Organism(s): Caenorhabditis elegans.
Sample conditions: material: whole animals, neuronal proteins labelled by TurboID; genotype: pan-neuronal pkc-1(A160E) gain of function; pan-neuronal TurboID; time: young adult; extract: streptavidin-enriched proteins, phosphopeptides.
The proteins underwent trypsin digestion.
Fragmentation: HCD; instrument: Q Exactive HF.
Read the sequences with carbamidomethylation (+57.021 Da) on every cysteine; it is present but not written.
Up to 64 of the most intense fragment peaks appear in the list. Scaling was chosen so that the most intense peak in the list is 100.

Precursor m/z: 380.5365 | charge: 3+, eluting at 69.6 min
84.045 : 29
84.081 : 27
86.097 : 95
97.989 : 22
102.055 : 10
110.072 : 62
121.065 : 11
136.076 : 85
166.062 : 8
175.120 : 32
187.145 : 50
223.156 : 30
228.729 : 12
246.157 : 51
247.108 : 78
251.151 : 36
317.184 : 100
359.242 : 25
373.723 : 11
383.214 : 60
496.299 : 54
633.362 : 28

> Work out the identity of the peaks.
ion	m/z
y1	175.12
y2	246.16
y3	383.21
y4	496.30
y5	633.36
y5++	317.18
y6++	373.72
a1	102.06
int. IH-CO	223.16
int. IH	251.15
imm E-H2O	84.05
imm L/I	86.10
imm H	110.07
imm Y	136.08

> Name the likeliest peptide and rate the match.
EYTIHIHAR
P(correct): 99%